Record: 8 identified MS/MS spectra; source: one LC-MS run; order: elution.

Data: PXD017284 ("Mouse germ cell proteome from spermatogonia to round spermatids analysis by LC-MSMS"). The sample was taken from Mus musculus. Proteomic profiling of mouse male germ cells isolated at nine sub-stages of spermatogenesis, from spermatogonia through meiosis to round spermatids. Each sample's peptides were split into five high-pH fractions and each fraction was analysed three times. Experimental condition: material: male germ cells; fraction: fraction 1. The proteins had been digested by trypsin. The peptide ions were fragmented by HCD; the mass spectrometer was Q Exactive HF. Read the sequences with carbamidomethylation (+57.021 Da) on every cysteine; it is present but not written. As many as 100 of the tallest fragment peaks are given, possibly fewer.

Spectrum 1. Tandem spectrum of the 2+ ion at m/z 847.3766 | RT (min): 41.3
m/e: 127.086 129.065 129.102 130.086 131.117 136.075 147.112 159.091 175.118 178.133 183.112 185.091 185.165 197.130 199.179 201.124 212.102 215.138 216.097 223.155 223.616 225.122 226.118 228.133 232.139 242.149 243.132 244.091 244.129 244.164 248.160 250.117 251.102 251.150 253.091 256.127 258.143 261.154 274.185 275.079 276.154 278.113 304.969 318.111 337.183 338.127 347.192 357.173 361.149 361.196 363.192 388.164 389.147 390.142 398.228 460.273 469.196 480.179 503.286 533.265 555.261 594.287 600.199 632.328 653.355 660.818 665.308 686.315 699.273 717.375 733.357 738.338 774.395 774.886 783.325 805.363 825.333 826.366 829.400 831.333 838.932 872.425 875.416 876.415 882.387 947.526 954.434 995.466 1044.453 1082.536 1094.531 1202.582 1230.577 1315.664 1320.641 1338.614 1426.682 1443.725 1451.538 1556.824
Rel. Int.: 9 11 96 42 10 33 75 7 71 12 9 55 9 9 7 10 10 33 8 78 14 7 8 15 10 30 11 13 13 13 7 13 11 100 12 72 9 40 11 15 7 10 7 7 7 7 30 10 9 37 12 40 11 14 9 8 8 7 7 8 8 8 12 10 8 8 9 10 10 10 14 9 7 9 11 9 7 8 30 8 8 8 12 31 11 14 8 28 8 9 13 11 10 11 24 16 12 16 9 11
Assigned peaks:
* 175.12 = y1
* 363.19 = y3
* 783.33 = y7
* 882.39 = y8
* 995.47 = y9
* 1094.53 = y10
* 1338.61 = y12
* 738.34 = y13(2+)
* 600.20 = b5
* 699.27 = b6
* 660.82 = y12-18(2+)
* 338.13 = b3-18
Sequence: SMHDEVLVSSMDTSR
Confidence: fairly high
PTMs: none
From protein: A-kinase anchor protein 9 (Akap9, Q70FJ1)
Neutral mass: 1692.739 Da

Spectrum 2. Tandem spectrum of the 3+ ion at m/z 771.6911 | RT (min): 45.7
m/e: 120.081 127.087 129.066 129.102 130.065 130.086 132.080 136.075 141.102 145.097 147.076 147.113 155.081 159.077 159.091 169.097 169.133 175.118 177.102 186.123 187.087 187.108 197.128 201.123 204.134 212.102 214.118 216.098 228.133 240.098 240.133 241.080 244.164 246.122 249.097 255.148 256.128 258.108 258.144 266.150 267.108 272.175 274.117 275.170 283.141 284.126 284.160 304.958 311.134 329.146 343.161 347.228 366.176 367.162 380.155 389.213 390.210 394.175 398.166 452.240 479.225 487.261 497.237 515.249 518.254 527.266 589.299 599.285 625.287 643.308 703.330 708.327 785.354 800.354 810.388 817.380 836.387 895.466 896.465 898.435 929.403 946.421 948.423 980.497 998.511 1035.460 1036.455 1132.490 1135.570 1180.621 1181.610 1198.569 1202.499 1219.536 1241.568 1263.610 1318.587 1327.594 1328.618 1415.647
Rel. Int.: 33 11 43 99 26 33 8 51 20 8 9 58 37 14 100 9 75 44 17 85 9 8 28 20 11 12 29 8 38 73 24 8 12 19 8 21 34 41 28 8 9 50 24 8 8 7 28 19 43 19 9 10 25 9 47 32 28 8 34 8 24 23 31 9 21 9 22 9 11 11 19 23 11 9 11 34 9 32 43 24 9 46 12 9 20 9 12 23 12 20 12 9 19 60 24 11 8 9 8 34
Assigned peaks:
* 147.11 = y1
* 275.17 = y2
* 389.21 = y3
* 518.25 = y4
* 589.30 = y5
* 703.33 = y6
* 817.38 = y7
* 946.42 = y8
* 1132.49 = y9
* 1219.54 = y10
* 1318.59 = y11
* 1415.65 = y12
* 708.33 = y12(2+)
* 258.11 = b2
* 329.15 = b3
* 515.25 = b5
* 643.31 = b6
* 898.44 = b9
* 129.10 = y1-18
* 130.09 = y1-17
* 258.14 = y2-17
* 343.16 = y6-18(2+)
* 800.35 = y7-17
* 929.40 = y8-17
* 1202.50 = y10-17
* 240.10 = b2-18
* 241.08 = b2-17
* 311.13 = b3-18
* 398.17 = b4-18
* 497.24 = b5-18
* 625.29 = b6-18
* 256.13 = internal PGT
* 266.15 = internal PVS-18
* 283.14 = internal QPG
* 284.16 = internal PVS
* 599.29 = internal PVSWE
* 159.09 = imm. W
Sequence: EQASVQPGTPVSWENNAENQK
Confidence: high
PTMs: none
From protein: Caprin-2 (Caprin2, Q05A80)
Neutral mass: 2312.051 Da

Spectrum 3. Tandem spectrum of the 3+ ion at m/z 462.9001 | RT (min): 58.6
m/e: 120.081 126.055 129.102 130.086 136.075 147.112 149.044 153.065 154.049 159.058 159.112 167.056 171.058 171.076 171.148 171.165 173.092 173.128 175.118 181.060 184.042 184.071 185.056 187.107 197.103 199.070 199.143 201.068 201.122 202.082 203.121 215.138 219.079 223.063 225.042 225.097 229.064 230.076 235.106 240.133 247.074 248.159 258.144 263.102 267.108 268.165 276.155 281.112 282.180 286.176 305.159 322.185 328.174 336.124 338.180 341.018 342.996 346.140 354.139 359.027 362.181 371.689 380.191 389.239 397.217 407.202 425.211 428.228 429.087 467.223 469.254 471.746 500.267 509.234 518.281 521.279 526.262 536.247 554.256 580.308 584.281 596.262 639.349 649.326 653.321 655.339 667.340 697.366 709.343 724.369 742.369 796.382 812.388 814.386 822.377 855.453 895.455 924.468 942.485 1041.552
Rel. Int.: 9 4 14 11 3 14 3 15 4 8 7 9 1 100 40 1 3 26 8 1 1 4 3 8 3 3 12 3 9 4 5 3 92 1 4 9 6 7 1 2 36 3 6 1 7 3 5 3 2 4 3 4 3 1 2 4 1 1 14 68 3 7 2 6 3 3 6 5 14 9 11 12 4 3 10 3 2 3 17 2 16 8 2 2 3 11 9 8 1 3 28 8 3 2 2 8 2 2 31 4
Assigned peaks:
* 147.11 = y1
* 276.16 = y2
* 389.24 = y3
* 518.28 = y4
* 655.34 = y5
* 328.17 = y5(2+)
* 742.37 = y6
* 371.69 = y6(2+)
* 855.45 = y7
* 428.23 = y7(2+)
* 942.49 = y8
* 471.75 = y8(2+)
* 1041.55 = y9
* 521.28 = y9(2+)
* 247.07 = b2
* 346.14 = b3
* 129.10 = y1-18
* 130.09 = y1-17
* 258.14 = y2-18
* 500.27 = y4-18
* 924.47 = y8-18
* 229.06 = b2-18
* 219.08 = a2
* 268.17 = internal VVS-18
* 286.18 = internal VVS
* 338.18 = internal LSH
* 354.14 = internal SHE
* 362.18 = internal HEL-18
* 380.19 = internal HEL
* 425.21 = internal SLSH
* 467.22 = internal LSHE
* 509.23 = internal HELE
Sequence: DMVVSLSHELEK
Confidence: high
PTMs: none
From protein: Tuftelin-interacting protein 11 (Tfip11, Q9ERA6)
Neutral mass: 1385.678 Da
Probably mixed in: NDIDFFR, 2+, precursor 463.72. Ions: y1 175.12, b2 230.08, y2 322.19, y3 469.25, y4 584.28, y5 697.37, y6 812.39

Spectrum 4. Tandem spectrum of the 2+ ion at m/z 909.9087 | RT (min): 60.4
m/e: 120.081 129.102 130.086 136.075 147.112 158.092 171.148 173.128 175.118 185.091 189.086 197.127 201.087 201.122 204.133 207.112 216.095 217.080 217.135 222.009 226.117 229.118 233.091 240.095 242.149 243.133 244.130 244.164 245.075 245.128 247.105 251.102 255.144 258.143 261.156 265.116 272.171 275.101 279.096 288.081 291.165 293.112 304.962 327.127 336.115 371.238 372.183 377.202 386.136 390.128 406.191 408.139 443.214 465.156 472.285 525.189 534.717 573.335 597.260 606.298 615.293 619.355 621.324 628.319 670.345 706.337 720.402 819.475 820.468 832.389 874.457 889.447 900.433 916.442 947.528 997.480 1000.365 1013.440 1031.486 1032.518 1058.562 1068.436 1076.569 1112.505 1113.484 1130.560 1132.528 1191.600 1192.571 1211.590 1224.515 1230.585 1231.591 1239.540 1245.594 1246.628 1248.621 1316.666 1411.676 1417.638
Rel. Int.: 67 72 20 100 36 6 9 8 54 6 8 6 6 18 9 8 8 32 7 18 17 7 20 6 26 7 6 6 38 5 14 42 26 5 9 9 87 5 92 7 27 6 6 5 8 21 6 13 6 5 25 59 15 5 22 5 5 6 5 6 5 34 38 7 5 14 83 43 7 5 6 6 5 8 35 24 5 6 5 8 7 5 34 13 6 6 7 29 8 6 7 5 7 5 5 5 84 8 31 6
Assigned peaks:
* 175.12 = y1
* 272.17 = y2
* 371.24 = y3
* 472.29 = y4
* 619.36 = y5
* 720.40 = y6
* 819.48 = y7
* 947.53 = y8
* 1076.57 = y9
* 1191.60 = y10
* 1248.62 = y11
* 1411.68 = y12
* 706.34 = y12(2+)
* 279.10 = b2
* 408.14 = b3
* 158.09 = y1-17
* 255.14 = y2-17
* 1058.56 = y9-18
* 1231.59 = y11-17
* 390.13 = b3-18
* 251.10 = a2
* 173.13 = internal VT-28
* 197.13 = internal VP
* 201.12 = internal VT
* 217.08 = internal DE-28
* 245.08 = internal DE
* 265.12 = internal EY-28
* 275.10 = internal EY-18
* 293.11 = internal EY
* 336.12 = internal YGD
* 120.08 = imm. F
* 136.08 = imm. Y
Sequence: YDEYGDEQVTFTVPR
Confidence: high
PTMs: none
From protein: DnaJ homolog subfamily C member 18 (Dnajc18, Q9CZJ9)
Neutral mass: 1817.803 Da
Probably mixed in: AAVFLALEEQEKVENK, 2+, precursor 909.48. Ions: y1 147.11, b3 242.15, y2 261.16, b6 573.34, y7 874.46, y11 1316.67

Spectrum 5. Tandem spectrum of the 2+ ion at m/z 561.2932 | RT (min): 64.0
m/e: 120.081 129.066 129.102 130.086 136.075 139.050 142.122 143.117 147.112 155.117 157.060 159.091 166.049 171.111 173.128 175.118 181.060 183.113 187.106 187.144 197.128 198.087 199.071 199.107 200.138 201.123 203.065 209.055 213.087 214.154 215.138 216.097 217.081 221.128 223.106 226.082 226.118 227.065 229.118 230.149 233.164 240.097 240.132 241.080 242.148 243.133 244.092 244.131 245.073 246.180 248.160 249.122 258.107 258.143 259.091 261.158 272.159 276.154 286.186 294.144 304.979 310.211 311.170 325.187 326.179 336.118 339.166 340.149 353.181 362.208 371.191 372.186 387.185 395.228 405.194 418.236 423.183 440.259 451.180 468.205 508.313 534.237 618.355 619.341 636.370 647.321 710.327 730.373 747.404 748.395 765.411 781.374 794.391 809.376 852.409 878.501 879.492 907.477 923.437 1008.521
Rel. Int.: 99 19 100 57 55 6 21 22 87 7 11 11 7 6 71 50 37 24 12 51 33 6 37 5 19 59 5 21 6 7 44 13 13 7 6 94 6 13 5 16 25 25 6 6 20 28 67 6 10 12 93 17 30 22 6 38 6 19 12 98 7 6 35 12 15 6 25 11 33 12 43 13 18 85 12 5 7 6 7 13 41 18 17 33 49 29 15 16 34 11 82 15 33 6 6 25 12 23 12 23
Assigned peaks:
* 147.11 = y1
* 248.16 = y2
* 395.23 = y3
* 508.31 = y4
* 636.37 = y5
* 765.41 = y6
* 878.50 = y7
* 244.09 = b2
* 129.10 = y1-18
* 130.09 = y1-17
* 230.15 = y2-18
* 618.36 = y5-18
* 619.34 = y5-17
* 747.40 = y6-18
* 226.08 = b2-18
* 227.07 = b2-17
* 339.17 = b3-18
* 340.15 = b3-17
* 468.21 = b4-18
* 710.33 = b6-17
* 216.10 = a2
* 353.18 = internal IEQ-18
* 362.21 = internal LFT
* 371.19 = internal IEQ
* 120.08 = imm. F
Sequence: ENIEQLFTK
Confidence: high
PTMs: none
From protein: Leucine-rich repeat protein 1 (Lrr1, D3YY91)
Neutral mass: 1120.572 Da
Probably mixed in: ITLFLEEEK, 2+, precursor 561.31. Ions: b2 215.14, y2 276.15, y3 405.19, y4 534.24, y5 647.32, y6 794.39, y7 907.48, y8 1008.52

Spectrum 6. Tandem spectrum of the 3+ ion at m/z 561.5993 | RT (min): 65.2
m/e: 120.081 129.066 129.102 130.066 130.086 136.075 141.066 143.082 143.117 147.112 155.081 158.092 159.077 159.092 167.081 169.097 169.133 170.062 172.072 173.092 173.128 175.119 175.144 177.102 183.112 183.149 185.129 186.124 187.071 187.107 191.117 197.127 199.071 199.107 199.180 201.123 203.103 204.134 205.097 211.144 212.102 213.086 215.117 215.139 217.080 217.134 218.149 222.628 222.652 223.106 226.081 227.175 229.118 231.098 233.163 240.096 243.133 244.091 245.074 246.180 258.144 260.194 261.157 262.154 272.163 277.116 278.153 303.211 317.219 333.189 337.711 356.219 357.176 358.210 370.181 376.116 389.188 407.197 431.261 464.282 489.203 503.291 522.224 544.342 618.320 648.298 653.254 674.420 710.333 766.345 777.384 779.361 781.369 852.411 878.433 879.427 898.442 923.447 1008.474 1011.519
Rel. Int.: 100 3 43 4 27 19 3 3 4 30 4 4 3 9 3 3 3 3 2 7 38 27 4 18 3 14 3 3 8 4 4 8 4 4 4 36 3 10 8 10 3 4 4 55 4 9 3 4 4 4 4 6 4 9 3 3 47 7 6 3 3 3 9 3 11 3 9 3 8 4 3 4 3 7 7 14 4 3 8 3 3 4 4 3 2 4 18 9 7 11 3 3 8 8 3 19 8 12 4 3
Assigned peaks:
* 147.11 = y1
* 204.13 = y2
* 317.22 = y3
* 464.28 = y4
* 674.42 = y6
* 337.71 = y6(2+)
* 618.32 = y11(2+)
* 205.10 = b2
* 129.10 = y1-18
* 130.09 = y1-17
* 186.12 = y2-18
* 187.11 = y2-17
* 177.10 = a2
* 358.21 = internal PLF
* 431.26 = internal LFIG
* 120.08 = imm. F
Sequence: GFNEEDTDTPLFIGK
Confidence: high
PTMs: none
From protein: Structural maintenance of chromosomes flexible hinge domain-containing protein 1 (Smchd1, Q6P5D8)
Neutral mass: 1681.776 Da

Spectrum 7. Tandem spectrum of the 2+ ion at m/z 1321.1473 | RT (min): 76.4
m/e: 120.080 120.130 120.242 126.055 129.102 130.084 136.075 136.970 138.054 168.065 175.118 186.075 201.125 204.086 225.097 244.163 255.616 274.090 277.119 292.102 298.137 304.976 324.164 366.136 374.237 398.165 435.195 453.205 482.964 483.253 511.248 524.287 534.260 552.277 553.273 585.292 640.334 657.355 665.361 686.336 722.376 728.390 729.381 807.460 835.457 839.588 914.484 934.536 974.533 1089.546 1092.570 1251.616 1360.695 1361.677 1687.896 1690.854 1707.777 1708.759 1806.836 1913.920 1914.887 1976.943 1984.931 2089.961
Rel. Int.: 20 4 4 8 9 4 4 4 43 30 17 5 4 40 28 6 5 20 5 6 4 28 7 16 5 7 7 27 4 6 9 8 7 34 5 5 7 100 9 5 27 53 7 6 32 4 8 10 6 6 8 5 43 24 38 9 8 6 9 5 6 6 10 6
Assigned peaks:
* 374.24 = y3
* 657.36 = y6
* 728.39 = y7
* 974.53 = y9
* 1089.55 = y10
* 1707.78 = y16
* 1806.84 = y17
* 1976.94 = y19
* 225.10 = b2
* 324.16 = b3
* 453.21 = b4
* 552.28 = b5
* 665.36 = b6
* 722.38 = b7
* 835.46 = b8
* 934.54 = b9
* 1251.62 = b12
* 1913.92 = b18
* 1984.93 = b19
* 129.10 = y1-18
* 130.08 = y1-17
* 640.33 = y6-17
* 435.20 = b4-18
* 534.26 = b5-18
* 398.17 = internal PGEN
* 511.25 = internal PGENL
* 120.08 = imm. F
Sequence: HSVEVLGIVSDDAETDFVAPGENLK
Confidence: high
PTMs: none
From protein: Eukaryotic peptide chain release factor GTP-binding subunit ERF3B (Gspt2, Q149F3)
Neutral mass: 2640.280 Da

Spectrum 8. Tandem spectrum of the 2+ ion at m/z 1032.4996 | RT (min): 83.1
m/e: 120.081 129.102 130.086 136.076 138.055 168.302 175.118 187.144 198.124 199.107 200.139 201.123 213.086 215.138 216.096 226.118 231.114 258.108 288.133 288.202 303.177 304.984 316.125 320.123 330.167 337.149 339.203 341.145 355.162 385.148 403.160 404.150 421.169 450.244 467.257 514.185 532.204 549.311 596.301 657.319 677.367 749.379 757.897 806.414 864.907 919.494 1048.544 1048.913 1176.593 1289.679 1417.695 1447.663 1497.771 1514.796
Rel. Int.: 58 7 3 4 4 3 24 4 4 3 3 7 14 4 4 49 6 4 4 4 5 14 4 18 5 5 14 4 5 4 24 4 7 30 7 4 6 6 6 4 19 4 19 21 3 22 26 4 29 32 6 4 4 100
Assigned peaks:
* 175.12 = y1
* 303.18 = y2
* 450.24 = y3
* 549.31 = y4
* 677.37 = y5
* 806.41 = y6
* 919.49 = y7
* 1048.54 = y8
* 1176.59 = y9
* 1289.68 = y10
* 1514.80 = y12
* 757.90 = y12(2+)
* 320.12 = b3
* 421.17 = b4
* 1497.77 = y12-17
* 749.38 = y12-17(2+)
* 403.16 = b4-18
* 532.20 = b5-18
* 198.12 = internal PQ-28
* 226.12 = internal PQ
* 258.11 = internal QE
* 337.15 = internal EPQ-18
* 339.20 = internal PQL
* 355.16 = internal EPQ
* 467.26 = internal PQLQ
* 596.30 = internal PQLQE
* 120.08 = imm. F
Sequence: DGFTEPQLQELEQVFQR
Confidence: high
PTMs: none
From protein: Reproductive homeobox 7A (Rhox7a, A2A4F1)
Neutral mass: 2062.985 Da